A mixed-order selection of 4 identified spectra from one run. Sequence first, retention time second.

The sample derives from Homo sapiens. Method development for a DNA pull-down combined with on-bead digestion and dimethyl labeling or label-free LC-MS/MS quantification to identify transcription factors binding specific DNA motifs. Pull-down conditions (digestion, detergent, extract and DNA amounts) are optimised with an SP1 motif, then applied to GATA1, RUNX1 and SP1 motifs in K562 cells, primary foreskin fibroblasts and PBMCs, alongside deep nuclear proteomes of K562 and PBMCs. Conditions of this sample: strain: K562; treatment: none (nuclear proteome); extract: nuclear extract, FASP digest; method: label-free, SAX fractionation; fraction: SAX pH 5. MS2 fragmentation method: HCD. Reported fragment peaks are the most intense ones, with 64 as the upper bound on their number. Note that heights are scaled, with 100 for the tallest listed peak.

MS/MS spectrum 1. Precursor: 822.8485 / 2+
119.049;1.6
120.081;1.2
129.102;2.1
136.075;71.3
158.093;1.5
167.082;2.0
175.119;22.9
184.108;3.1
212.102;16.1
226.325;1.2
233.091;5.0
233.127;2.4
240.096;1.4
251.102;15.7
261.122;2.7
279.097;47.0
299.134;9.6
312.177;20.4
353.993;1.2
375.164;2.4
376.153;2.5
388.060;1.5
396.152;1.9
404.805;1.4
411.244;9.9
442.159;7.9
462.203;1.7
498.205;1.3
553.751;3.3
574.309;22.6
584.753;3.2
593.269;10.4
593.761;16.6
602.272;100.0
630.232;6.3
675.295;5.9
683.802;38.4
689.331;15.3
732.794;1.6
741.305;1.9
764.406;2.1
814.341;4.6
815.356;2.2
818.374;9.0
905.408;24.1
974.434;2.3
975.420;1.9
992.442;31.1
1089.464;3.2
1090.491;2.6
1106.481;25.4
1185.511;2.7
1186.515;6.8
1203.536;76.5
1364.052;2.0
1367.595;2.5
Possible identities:
1) YDYPNSSEDYVHR	confident, 99%
Explained peaks: y(10)++ = 602.272; y(10) = 1203.536; imm Y = 136.075; b(2) = 279.097; y(11)++ = 683.802; y(8) = 992.442; y(9) = 1106.481; y(7) = 905.408; y(1) = 175.119; y(4) = 574.309; y(2) = 312.177; y(10)-NH3++ = 593.761; int PN = 212.102; a(2) = 251.102; y(5) = 689.331; y(10)-H2O++ = 593.269; y(3) = 411.244; int PNS = 299.134; y(6) = 818.374; b(3) = 442.159; y(10)-NH3 = 1186.515; int PNSSED = 630.232; y(11)-NH3++ = 675.295; parent-NH3++ = 814.341; y(9)++ = 553.751; y(9)-NH3 = 1089.464; int PN-CO = 184.108; y(10)-H2O = 1185.511; int YP = 261.122; int YP-CO = 233.127; int YPN = 375.164; y(8)-H2O = 974.434; y(8)-NH3 = 975.420; y(12)-NH3++ = 732.794; y(1)-NH3 = 158.093
RT: 37.9 min

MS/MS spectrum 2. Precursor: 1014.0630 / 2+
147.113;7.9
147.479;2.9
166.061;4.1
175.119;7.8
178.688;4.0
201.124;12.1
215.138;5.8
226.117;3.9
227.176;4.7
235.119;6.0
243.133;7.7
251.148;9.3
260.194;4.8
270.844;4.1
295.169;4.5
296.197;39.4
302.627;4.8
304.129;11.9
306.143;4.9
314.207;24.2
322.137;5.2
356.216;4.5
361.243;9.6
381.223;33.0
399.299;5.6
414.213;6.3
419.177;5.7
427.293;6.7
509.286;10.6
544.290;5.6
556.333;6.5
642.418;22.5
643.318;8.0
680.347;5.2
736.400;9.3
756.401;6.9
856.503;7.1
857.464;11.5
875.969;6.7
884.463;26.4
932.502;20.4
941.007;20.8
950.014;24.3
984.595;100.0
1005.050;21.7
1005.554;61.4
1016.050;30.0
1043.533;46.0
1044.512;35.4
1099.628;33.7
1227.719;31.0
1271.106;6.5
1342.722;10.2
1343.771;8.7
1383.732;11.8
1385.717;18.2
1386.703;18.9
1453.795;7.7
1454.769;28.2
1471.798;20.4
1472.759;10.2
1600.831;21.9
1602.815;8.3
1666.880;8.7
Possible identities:
1) LSILEEDKDWRPAITIK	confident, 99%
Explained peaks: y(8) = 984.595; parent-NH3++ = 1005.554; b(9) = 1043.533; b(3)-H2O = 296.197; y(9) = 1099.628; y(10) = 1227.719; y(12)-NH3 = 1454.769; b(15)++ = 884.463; b(3) = 314.207; y(6) = 642.418; y(13) = 1600.831; parent-H2O++ = 1005.050; b(16)++ = 941.007; b(16)-NH3++ = 932.502; y(12) = 1471.798; b(11) = 1385.717; b(2) = 201.124; y(14)++ = 857.464; y(3) = 361.243; y(12)++ = 736.400; b(14) = 1666.880; y(1) = 147.113; int LE = 243.133; y(12)-H2O = 1453.795; b(4) = 427.293; b(15)-NH3++ = 875.969; b(5) = 556.333; int IT = 215.138; a(4) = 399.299; y(2) = 260.194; int IL = 227.176; int ILE = 356.216
RT: 133.7 min

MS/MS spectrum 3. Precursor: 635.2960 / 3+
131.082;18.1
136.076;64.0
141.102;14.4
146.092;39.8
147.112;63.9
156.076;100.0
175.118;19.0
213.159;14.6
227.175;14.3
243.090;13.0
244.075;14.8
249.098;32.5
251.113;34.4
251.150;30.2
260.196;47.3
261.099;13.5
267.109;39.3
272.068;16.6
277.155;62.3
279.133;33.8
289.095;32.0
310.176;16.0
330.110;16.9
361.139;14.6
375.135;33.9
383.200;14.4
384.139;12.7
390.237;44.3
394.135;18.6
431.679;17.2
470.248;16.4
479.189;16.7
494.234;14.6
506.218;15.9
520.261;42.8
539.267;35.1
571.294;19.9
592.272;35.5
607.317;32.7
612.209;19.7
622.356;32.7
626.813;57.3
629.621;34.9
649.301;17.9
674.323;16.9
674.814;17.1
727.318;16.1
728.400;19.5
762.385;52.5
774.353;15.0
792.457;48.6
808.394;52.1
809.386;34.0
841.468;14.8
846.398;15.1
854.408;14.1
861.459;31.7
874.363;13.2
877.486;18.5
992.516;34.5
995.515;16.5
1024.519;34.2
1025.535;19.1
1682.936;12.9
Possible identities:
1) QC[Carbamidomethyl]PEDHLYVLEHNLH	confident, 99%
Explained peaks: y(1) = 156.076; imm Y = 136.076; y(6) = 762.385; y(13)++ = 808.394; y(4) = 520.261; int PEDHL = 592.272; y(13)+++ = 539.267; parent-NH3+++ = 629.621; y(8) = 1024.519; b(6)-H2O++ = 375.135; b(2) = 289.095; y(7) = 861.459; y(2)-H2O = 251.150; b(5)-H2O = 612.209; y(5) = 649.301; b(7)-H2O++ = 431.679; int PEDH = 479.189; b(2)-NH3 = 272.068; int LEHN = 494.234; y(3) = 383.200; a(2) = 261.099; b(6)++ = 384.139
RT: 81.2 min

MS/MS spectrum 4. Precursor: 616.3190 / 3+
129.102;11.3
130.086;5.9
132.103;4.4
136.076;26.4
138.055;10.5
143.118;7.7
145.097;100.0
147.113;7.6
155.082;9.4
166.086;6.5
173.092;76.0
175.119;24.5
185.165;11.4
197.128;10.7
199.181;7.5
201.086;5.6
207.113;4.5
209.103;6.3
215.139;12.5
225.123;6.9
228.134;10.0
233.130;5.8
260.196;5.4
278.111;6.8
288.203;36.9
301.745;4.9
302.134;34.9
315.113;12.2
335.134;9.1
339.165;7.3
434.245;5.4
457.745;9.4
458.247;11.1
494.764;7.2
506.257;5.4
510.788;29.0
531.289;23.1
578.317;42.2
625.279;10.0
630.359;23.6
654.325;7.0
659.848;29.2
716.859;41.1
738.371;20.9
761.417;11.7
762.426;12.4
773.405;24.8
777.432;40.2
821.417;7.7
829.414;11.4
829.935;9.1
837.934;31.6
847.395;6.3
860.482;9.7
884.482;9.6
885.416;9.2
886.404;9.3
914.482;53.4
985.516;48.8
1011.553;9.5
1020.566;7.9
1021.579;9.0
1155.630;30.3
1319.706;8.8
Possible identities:
1) TAELNYGLAHFVNEIR	confident, 99%
Explained peaks: a(2) = 145.097; b(2) = 173.092; y(7) = 914.482; y(8) = 985.516; y(10)++ = 578.317; y(6) = 777.432; y(2) = 288.203; b(3) = 302.134; y(14)++ = 837.934; y(10) = 1155.630; y(11)++ = 659.848; imm Y = 136.076; y(13)++ = 773.405; y(1) = 175.119; y(5) = 630.359; y(4) = 531.289; y(14)-NH3++ = 829.414; int LN = 228.134; b(2)-H2O = 155.082; y(7)++ = 457.745; int NYG = 335.134; int NY = 278.111; int AH = 209.103; int AE = 201.086
RT: 153.5 min